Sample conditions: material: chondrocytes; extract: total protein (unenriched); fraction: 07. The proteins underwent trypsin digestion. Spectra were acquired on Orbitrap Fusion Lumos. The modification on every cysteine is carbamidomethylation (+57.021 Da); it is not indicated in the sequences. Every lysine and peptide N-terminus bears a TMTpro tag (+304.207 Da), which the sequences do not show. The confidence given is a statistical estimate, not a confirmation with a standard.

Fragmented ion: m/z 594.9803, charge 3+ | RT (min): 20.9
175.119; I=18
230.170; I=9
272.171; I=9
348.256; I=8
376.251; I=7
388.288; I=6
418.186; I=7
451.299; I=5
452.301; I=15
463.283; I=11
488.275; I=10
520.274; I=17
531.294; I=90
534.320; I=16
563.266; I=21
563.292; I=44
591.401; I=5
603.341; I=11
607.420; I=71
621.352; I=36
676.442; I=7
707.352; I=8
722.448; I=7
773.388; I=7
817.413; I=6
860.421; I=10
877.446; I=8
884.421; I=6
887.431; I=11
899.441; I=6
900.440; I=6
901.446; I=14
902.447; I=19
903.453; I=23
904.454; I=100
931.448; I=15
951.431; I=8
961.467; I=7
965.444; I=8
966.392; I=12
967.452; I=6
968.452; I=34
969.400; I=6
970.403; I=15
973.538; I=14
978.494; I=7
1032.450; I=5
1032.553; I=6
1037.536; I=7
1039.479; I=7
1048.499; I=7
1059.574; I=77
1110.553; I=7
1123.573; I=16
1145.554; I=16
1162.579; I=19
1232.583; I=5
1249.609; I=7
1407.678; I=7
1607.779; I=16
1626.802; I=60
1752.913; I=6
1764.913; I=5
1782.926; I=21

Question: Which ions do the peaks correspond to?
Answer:
y1 175.119
y2 272.171
a1 348.256
b1 376.251
b2 463.283
b3 534.320
b4-H2O 603.341
b4 621.352
y7-NH3 773.388
y8-NH3 860.421
y8 877.446
y9-NH3 961.467
y9 978.494
y10-NH3 1048.499
y11-NH3 1145.554
y11 1162.579
y12-NH3 1232.583
y12 1249.609
y14 1407.678
parent 1782.926

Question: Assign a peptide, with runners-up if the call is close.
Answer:
* ASASPSTSSTSSRPR	very high, 99%